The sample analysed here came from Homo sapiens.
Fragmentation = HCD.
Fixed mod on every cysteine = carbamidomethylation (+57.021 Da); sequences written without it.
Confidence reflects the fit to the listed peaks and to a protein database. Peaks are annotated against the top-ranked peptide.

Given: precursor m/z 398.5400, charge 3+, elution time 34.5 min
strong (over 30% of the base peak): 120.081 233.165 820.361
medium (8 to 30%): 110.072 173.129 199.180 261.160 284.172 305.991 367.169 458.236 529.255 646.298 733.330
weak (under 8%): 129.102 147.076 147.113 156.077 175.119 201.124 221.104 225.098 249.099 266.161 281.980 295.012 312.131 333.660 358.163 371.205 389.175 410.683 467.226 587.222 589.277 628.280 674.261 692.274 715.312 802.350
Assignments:
m/z 147.113: y1+
m/z 284.172: y2+
m/z 371.205: y3+
m/z 458.236: y4+
m/z 589.277: y5+
m/z 646.298: y6+
m/z 733.330: y7+
m/z 367.169: y7++
m/z 820.361: y8+
m/z 410.683: y8++
m/z 467.226: y9++
m/z 261.160: b2+
m/z 129.102: y1-H2O+
m/z 266.161: y2-H2O+
m/z 715.312: y7-H2O+
m/z 358.163: y7-H2O++
m/z 802.350: y8-H2O+
m/z 233.165: a2+
m/z 173.129: IS-CO internal
m/z 201.124: IS internal
m/z 225.098: SH internal
m/z 312.131: SSH internal
m/z 110.072: immonium H
m/z 120.081: immonium F
Top hit: FLISSGMSSHK
ID confidence: very likely
Elemental formula: C52H84N14O16S; Calculated mass: 1192.5910 Da; Error: +6.0 ppm; Matched intensity: 79%; Source protein: Transcription initiation factor TFIID subunit 7-like (TAF7L, Q5H9L4); Position in protein: 300-310; Species: Homo sapiens; Measured neutral mass: 1192.598 Da; Order not fixed by the main ion series: F1-L2